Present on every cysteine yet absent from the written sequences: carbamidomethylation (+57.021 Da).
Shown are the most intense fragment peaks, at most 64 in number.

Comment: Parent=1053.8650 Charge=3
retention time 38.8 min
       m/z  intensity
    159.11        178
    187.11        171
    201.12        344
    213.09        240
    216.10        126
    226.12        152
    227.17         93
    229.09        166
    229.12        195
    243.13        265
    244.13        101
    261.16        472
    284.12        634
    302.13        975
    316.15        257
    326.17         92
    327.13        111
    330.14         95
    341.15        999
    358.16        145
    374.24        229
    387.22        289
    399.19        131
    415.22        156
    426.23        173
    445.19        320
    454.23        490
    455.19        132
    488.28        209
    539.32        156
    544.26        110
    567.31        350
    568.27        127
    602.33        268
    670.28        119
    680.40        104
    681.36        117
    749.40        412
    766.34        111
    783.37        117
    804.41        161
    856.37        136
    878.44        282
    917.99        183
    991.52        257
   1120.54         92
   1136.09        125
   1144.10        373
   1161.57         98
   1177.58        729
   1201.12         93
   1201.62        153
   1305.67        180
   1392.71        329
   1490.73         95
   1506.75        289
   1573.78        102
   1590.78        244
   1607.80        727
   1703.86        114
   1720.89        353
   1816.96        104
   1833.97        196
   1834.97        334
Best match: VSDLETNNPDQILITNSKGELEFNNINK
Probability correct: 0.99
Modifications: none
Calculated monoisotopic mass: 3158.5732 Da
Precursor error: +0.0 ppm
Backbone bonds with an ion: 20 of 27
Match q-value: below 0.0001
Source protein: Trimeric autotransporter adhesin (Fjoh_2050, A5FI90)
Protein positions: 10-37
Protein's organism: Flavobacterium johnsoniae
Precursor neutral mass: 3158.573 Da
Residues the ladder does not order: V1-S2, T6-N7, P9-I12, G19-E20, N27-K28
Peak assignments: 261.16 (y2 +NK); 374.24 (y3 +I); 488.28 (y4 +N); 602.33 (y5 +N); 749.40 (y6 +F); 878.44 (y7 +E); 991.52 (y8 +L); 1177.58 (y10 +GE); 1305.67 (y11 +K); 1392.71 (y12 +S); 1506.75 (y13 +N); 1607.80 (y14 +T); 804.41 (y14 2+); 1720.89 (y15 +I); 1833.97 (y16 +L); 1144.10 (y20 2+); 1201.12 (y21 2+ +N); 187.11 (b2 +VS); 302.13 (b3 +D); 415.22 (b4 +L); 544.26 (b5 +E); 244.13 (y2-NH3); 1590.78 (y14-NH3); 1703.86 (y15-NH3); 1816.96 (y16-NH3); 284.12 (b3-H2O); 856.37 (b8-NH3); 159.11 (a2); 387.22 (a4); 201.12 (DL-CO internal); 213.09 (PD internal); 216.10 (TN internal); 227.17 (IL internal); 229.09 (NN internal); 229.12 (DL internal); 243.13 (LE internal); 316.15 (SDL internal); 327.13 (NPD internal); 330.14 (TNN internal); 341.15 (PDQ internal); 358.16 (DLE internal); 445.19 (SDLE internal); 454.23 (PDQI internal); 455.19 (NPDQ internal); 567.31 (PDQIL internal); 680.40 (PDQILI internal); 1201.62 (y21 2+ M+1); 1834.97 (y16 M+1)

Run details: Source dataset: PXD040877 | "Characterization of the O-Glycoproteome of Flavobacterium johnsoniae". Sample organism: Flavobacterium johnsoniae UW101. Experimental condition: strain: UW101; extract: SDS-PAGE gel bands, trypsin digest. Digested with trypsin. The instrument in this experiment was Orbitrap Fusion Lumos.